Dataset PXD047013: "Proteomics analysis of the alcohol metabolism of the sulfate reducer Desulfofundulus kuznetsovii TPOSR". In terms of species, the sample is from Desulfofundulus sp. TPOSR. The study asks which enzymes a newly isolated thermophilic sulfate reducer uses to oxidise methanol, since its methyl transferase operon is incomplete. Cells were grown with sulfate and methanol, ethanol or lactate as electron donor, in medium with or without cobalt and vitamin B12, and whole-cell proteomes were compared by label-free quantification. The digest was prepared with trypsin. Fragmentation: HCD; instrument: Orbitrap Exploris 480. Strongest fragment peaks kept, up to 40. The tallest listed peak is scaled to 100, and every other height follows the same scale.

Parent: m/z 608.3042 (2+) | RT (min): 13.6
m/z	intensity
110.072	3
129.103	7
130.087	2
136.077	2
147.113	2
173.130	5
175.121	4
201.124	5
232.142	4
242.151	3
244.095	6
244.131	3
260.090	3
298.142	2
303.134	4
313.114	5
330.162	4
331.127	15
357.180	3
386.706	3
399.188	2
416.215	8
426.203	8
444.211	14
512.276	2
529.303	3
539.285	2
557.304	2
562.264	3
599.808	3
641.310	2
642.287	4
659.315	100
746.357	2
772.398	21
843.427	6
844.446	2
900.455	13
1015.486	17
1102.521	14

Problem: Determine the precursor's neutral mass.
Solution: In daltons, 1214.594, from (m/z − 1.00728) × 2.

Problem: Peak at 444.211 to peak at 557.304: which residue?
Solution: The peaks are 113.093 apart, matching leucine or isoleucine (L/I) with residue mass 113.084.

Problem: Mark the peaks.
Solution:
173.130: a2
175.121: y1
201.124: b2
232.142: y2
242.151: int GAL
244.095: int NE
260.090: int SDG
298.142: b3-H2O
313.114: int SNE-H2O
330.162: y6++
331.127: int SNE
357.180: int DGAL
386.706: y7++
416.215: a5
426.203: b5-H2O
444.211: b5
529.303: a6
539.285: b6-H2O
557.304: b6
562.264: y5
641.310: y6-H2O
642.287: y6-NH3
659.315: y6
772.398: y7
843.427: y8
900.455: y9
1015.486: y10
1102.521: y11

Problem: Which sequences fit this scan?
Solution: ISDGALPSNEGR (99%)